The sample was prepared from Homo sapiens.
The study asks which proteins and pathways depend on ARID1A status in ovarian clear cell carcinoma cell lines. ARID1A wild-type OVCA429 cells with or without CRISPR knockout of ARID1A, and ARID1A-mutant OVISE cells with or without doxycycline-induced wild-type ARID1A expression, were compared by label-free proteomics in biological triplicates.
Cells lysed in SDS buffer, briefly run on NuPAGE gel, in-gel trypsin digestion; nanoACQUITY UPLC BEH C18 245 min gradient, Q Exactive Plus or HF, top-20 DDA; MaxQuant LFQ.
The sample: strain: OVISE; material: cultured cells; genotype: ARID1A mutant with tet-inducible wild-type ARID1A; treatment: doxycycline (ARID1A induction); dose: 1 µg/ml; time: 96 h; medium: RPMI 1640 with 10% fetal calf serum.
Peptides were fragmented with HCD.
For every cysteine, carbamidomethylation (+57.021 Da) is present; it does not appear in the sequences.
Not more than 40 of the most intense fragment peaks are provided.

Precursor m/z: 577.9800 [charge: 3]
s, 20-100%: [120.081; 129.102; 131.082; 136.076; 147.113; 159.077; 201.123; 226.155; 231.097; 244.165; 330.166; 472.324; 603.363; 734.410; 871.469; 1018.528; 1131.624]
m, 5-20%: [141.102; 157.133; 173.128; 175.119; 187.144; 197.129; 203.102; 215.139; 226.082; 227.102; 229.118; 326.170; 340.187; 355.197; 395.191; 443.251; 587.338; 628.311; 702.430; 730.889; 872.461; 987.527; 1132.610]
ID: SALTEVLFHFLTEPK
Certainty: 99%
Calculated monoisotopic mass: 1730.9243 Da
Explained intensity: 71%
Bonds covered: 9 of 14
Protein's organism: Homo sapiens
Assignments:
120.081  F immonium
129.102  y(1)-H2O
131.082  a(2)
147.113  y(1)
159.077  b(2)
187.144  int LT-CO
197.129  int LT-H2O
203.102  int TE-CO
215.139  int LT
226.155  y(2)-H2O
227.102  int EP
229.118  y(4)-NH3^2
231.097  int TE
244.165  y(2)
330.166  int TEV
355.197  b(4)-H2O
443.251  int LTEV
587.338  y(5)
730.889  y(12)^2
734.410  y(6)
871.469  y(7)
1018.528  y(8)
1131.624  y(9)